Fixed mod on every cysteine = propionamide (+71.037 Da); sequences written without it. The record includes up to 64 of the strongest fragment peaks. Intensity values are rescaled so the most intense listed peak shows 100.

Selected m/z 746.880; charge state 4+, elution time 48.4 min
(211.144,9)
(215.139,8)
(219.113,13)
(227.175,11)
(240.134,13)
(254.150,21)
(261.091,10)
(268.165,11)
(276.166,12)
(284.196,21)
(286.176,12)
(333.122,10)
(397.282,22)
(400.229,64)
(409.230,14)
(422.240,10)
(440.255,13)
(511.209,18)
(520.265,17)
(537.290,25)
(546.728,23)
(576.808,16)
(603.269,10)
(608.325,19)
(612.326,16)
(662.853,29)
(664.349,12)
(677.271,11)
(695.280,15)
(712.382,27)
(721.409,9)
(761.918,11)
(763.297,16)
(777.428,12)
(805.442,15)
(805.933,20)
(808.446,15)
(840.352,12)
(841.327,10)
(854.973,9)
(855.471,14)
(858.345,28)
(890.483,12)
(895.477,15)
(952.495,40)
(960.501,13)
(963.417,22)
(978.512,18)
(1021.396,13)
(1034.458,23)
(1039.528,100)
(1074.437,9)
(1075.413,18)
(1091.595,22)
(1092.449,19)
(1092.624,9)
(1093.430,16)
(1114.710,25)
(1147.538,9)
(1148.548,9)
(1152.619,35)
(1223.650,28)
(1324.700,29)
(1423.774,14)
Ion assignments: 400.229 -> y3; 537.290 -> y4; 608.325 -> y5; 721.409 -> y6; 808.446 -> y7; 895.477 -> y8; 952.495 -> y9; 1039.528 -> y10; 520.265 -> y10++; 1152.619 -> y11; 576.808 -> y11++; 1223.650 -> y12; 612.326 -> y12++; 1324.700 -> y13; 662.853 -> y13++; 1423.774 -> y14; 712.382 -> y14++; 761.918 -> y15++; 805.442 -> y16++; 854.973 -> y17++; 890.483 -> y18++; 333.122 -> b3; 695.280 -> b6; 858.345 -> b7; 1021.396 -> b8; 1092.449 -> b9; 677.271 -> b6-H2O; 841.327 -> b7-NH3; 1074.437 -> b9-H2O; 1075.413 -> b9-NH3; 268.165 -> int. VSV-H2O; 284.196 -> int. LAV; 286.176 -> int. VSV; 855.471 -> y17++ iso1
Best candidate: NAM[+15.9949]FNTYYALAVSVVTAISGSSLAHPQR
Conf.: confident
PTMs: oxidation on M3; Elemental formula: C132H206N36O41S; Theoretical neutral mass: 2983.4862 Da; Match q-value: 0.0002; Protein match: Blood group Rh(CE) polypeptide (RHCE, P18577); Protein's organism: Homo sapiens; Observed mass: 2983.491 Da

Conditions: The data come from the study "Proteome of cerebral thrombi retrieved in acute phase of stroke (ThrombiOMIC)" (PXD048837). The material is from Homo sapiens. Experimental condition: material: cerebral thrombus; clinical group: acute ischemic stroke with large vessel occlusion; treatment: mechanical thrombectomy; extract: gel portion 130-40 kDa, in-gel tryptic digest. Digestion: trypsin. The fragmentation method was HCD, and the measurements were made on Q Exactive.